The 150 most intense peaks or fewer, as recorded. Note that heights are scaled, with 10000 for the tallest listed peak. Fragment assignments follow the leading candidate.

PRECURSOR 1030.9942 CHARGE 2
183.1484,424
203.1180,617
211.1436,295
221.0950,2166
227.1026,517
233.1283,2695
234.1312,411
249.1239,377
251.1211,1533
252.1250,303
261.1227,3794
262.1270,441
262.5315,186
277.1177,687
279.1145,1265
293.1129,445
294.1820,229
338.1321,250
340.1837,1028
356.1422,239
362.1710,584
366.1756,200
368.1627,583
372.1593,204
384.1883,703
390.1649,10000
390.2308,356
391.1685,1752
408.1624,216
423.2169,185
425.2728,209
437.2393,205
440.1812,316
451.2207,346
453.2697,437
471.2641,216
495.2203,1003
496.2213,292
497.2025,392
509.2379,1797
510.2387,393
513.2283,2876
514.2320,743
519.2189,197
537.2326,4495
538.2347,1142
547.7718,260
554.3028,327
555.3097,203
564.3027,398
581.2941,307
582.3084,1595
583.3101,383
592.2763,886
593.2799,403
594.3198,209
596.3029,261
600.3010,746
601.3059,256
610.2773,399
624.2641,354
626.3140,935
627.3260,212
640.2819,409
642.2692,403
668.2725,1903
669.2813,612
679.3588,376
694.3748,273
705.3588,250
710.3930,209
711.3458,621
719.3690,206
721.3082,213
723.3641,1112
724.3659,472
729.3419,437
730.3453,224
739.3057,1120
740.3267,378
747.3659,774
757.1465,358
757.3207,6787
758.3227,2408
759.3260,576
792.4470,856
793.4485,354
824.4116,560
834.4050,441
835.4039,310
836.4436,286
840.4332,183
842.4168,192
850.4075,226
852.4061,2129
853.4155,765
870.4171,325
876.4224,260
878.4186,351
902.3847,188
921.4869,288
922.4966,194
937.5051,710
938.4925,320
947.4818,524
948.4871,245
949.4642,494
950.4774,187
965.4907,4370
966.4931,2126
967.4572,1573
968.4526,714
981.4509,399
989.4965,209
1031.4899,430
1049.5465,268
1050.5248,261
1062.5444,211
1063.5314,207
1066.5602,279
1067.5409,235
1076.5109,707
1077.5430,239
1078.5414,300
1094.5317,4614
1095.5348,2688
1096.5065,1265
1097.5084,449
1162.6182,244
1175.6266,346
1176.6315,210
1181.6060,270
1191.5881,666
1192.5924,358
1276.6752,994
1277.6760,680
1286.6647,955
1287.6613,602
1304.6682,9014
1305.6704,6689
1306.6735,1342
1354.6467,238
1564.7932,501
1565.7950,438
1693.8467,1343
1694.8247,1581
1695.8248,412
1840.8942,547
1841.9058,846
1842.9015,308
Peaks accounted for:
221.0950	y2
368.1627	y3
497.2025	y4
757.3207	y6
967.4572	y8
1096.5065	y9
384.1883	b4
513.2283	b5
610.2773	b6
852.4061	b8
965.4907	b9
1094.5317	b10
547.7718	b10²⁺
1191.5881	b11
596.3029	b11²⁺
1304.6682	b12
1564.7932	b14
1693.8467	b15
1840.8942	b16
739.3057	y6-H2O
366.1756	b4-H2O
495.2203	b5-H2O
592.2763	b6-H2O
721.3082	b7-H2O
834.4050	b8-H2O
947.4818	b9-H2O
1076.5109	b10-H2O
1286.6647	b12-H2O
824.4116	a8
1276.6752	a12
183.1484	int PI-CO
211.1436	int PI
227.1026	int EP
233.1283	int PY-CO
249.1239	int EF-CO
251.1211	int FM-CO
261.1227	int PY
277.1177	int EF
279.1145	int FM
293.1129	int YE
338.1321	int EPE-H2O
340.1837	int PEL
356.1422	int EPE
390.1649	int PYE
437.2393	int EPIP
440.1812	int YEF
453.2697	int PELL
537.2326	int PYEF
582.3084	int PELLE
600.3010	int PIPYE
668.2725	int PYEFM
747.3659	int PIPYEF
234.1312	int PY-CO isotope
252.1250	int FM-CO isotope
262.1270	int PY isotope
391.1685	int PYE isotope
496.2213	b5-H2O isotope
514.2320	b5 isotope
538.2347	int PYEF isotope
583.3101	int PELLE isotope
593.2799	b6-H2O isotope
601.3059	int PIPYE isotope
669.2813	int PYEFM isotope
758.3227	y6 isotope
759.3260	y6 2nd isotope
835.4039	b8-H2O isotope
853.4155	b8 isotope
948.4871	b9-H2O isotope
966.4931	b9 isotope
968.4526	y8 isotope
1095.5348	b10 isotope
1097.5084	y9 isotope
1192.5924	b11 isotope
1277.6760	a12 isotope
1287.6613	b12-H2O isotope
1305.6704	b12 isotope
1306.6735	b12 2nd isotope
1565.7950	b14 isotope
1841.9058	b16 isotope
1842.9015	b16 2nd isotope
Peptide: TN[-17.0265]GKEPELLEPIPYEFMA, probability 0.70 / anything else, probability 0.30

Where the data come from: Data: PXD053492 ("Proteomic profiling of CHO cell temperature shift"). The sample was sourced from Cricetulus griseus. The sample: strain: CHO-K1 (monoclonal antibody producing); material: cells; medium: SFM-II; treatment: temperature shift to 31 °C. Proteins were proteolysed with trypsin. The instrument in this experiment was Orbitrap Eclipse; ions were fragmented by HCD.